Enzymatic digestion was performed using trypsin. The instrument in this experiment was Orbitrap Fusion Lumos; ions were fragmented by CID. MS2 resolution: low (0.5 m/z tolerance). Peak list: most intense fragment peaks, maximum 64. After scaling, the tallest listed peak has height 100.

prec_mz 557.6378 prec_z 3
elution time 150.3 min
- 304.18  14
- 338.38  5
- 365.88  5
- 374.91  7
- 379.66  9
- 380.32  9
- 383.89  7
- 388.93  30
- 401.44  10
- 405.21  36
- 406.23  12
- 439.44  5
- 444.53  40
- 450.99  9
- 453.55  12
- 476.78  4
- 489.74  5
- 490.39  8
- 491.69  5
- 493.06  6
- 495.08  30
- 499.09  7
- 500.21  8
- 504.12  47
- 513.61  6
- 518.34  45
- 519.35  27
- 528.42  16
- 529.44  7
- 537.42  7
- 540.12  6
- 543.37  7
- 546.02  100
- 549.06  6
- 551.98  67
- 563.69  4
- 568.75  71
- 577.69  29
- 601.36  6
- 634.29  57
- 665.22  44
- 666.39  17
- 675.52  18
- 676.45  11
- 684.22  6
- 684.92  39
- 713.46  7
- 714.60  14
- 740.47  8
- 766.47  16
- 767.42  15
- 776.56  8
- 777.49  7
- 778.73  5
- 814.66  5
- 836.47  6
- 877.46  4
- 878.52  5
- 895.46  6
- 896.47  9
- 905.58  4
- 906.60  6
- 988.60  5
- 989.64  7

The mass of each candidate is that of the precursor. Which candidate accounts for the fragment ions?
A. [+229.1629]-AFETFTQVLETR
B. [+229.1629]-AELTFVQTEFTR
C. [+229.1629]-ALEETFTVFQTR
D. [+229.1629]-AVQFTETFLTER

D fits best. Matched b and y ion counts: 3 for A, 2 for B, 2 for C and 12 for D.

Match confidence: secure
Peak assignments: [(304.18, "y2"), (383.89, "y6²⁺"), (388.93, "b5²⁺"), (405.21, "y3"), (406.23, "y3 isotope"), (444.53, "b6-H2O²⁺"), (453.55, "b6²⁺"), (495.08, "b7-H2O²⁺"), (504.12, "b7²⁺"), (518.34, "y4"), (528.42, "b3"), (529.44, "b3 isotope"), (551.98, "prec-H2O³⁺"), (577.69, "b8²⁺"), (634.29, "b9²⁺"), (665.22, "y5"), (666.39, "y5 isotope"), (675.52, "b4 or b10-H2O²⁺"), (766.47, "y6"), (776.56, "b5"), (895.46, "y7"), (905.58, "b6"), (988.60, "b7-H2O")]